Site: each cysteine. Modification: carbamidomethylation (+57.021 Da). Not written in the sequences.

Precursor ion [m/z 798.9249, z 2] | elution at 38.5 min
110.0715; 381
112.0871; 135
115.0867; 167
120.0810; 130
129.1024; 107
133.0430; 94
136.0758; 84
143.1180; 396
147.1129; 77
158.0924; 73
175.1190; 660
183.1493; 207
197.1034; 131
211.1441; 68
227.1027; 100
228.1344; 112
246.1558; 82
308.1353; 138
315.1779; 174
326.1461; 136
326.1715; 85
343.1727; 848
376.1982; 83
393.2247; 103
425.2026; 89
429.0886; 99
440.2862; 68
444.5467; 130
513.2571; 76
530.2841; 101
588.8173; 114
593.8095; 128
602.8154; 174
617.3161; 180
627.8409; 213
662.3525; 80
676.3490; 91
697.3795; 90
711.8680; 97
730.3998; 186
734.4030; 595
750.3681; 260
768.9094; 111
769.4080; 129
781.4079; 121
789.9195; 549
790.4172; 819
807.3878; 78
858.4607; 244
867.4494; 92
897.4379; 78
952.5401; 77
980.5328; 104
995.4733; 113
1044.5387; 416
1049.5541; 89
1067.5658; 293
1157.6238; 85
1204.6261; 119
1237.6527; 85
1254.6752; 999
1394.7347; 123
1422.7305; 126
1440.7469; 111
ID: EGRPIWQLSHFAR
Chance of being right: 99%
Also possible: none
Mass error: +2.0 ppm
Bonds covered: 11 of 12
Protein match: 3-hydroxy-3-methylglutaryl-coenzyme A reductase (HMGCR, P04035)
Residues: 228-240
Protein's organism: Homo sapiens
Observed mass: 1595.835 Da
Ions assigned:
1254.6752	y10
343.1727	b3
790.4172	prec-NH3²⁺
175.1190	y1
734.4030	y12²⁺
789.9195	prec-H2O²⁺
1044.5387	y8
110.0715	imm(H)
1067.5658	b9
858.4607	y7
627.8409	y10²⁺
183.1493	int PI-CO
730.3998	y6
617.3161	y5
602.8154	b10²⁺
315.1779	a3
326.1461	b3-NH3
112.0871	imm(R-NH3)
120.0810	imm(F)
593.8095	b10-H2O²⁺
1422.7305	b12
1394.7347	a12
1204.6261	b10
980.5328	b8
393.2247	y3
530.2841	y4
711.8680	b12²⁺
867.4494	b7
676.3490	b11²⁺
697.3795	y11-NH3²⁺
1049.5541	b9-H2O
1237.6527	y10-NH3
1157.6238	y9
376.1982	y3-NH3
246.1558	y2
952.5401	a8
513.2571	y4-NH3
158.0924	y1-NH3
211.1441	int PI

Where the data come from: The sample derives from Homo sapiens. Sample details: clinical group: histologically normal; time: fetal; material: testis; extract: SDS-PAGE gel protein fractionation; method: gel fractionation, LTQ Orbitrap Velos; fraction: 01. Digestion: trypsin. Fragmentation = HCD.